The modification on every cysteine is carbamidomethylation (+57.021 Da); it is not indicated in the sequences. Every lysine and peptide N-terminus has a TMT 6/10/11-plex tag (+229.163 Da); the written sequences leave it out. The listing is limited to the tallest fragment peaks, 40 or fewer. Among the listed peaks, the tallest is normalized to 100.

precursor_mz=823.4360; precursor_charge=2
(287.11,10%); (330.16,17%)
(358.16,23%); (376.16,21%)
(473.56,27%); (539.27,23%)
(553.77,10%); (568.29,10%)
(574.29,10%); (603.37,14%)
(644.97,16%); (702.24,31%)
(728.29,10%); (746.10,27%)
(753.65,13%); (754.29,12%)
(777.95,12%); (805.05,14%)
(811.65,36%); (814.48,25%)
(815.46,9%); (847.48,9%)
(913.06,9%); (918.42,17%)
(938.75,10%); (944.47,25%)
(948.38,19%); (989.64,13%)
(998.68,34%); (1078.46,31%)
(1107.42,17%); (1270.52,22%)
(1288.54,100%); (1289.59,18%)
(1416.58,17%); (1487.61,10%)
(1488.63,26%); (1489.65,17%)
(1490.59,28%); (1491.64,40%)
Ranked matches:
1. GAPICSEYYK [very strong]
Mods: only the fixed ones; Elemental formula: C69[13C]8H118N14[15N]2O21S; Precursor error: -0.8 ppm; Explained intensity: 50%; Protein: Long-chain-fatty-acid--CoA ligase 4 (FAA4, P47912); Residues: 506-515; Observed mass: 1644.857 Da; Order not shown by the fragments: P3-I4, S6-E7
Peak identities: 287.11 = b1, 330.16 = a2, 358.16 = b2, 376.16 = y1, 539.27 = y2, 568.29 = b4, 644.97 = y8++, 702.24 = y3, 728.29 = b5, 814.48 = parent-H2O++, 918.42 = y5, 944.47 = b7, 1078.46 = y6, 1107.42 = b8, 1270.52 = b9, 1288.54 = y8, 1289.59 = y8 isotope

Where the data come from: Sample species: Saccharomyces cerevisiae. Experimental condition: run type: fraction series; method: TMT 2-plex, multinotch SPS-MS3, Orbitrap Fusion; fraction: fraction 17. Fragment tolerance: 0.5 m/z.